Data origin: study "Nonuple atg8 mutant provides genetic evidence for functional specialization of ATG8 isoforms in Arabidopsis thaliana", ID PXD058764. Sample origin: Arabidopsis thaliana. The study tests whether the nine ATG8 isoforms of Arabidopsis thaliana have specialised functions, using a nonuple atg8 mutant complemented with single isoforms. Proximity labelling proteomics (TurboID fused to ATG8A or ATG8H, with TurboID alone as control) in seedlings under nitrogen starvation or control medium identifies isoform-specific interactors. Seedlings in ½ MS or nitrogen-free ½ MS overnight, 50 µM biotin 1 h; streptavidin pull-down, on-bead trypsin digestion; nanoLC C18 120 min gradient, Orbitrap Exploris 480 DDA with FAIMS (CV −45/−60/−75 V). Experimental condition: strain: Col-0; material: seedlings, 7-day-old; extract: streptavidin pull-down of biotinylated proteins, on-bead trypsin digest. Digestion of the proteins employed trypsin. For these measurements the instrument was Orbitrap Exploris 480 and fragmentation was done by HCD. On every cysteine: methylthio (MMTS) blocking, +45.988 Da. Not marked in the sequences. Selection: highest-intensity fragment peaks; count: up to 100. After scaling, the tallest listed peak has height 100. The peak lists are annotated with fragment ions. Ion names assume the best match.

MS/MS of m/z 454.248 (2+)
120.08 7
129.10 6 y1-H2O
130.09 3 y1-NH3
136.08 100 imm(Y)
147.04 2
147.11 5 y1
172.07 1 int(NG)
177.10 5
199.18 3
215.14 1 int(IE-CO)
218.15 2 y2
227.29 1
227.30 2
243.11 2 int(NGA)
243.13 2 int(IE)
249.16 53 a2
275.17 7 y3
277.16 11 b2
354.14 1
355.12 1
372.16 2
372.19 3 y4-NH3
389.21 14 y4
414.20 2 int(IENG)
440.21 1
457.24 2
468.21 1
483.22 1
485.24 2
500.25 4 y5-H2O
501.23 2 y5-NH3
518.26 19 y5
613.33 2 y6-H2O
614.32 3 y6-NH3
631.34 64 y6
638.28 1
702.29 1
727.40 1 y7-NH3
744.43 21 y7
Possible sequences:
- YLIENGAK - very strong, 99%
Modifications: none
Molecular formula: C41H66N10O13
Calculated mass: 906.4811 Da
Share of listed intensity explained: 91%
Backbone bonds with an ion: 7 of 7
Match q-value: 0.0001
Organism: Arabidopsis thaliana
Measured neutral mass: 906.481 Da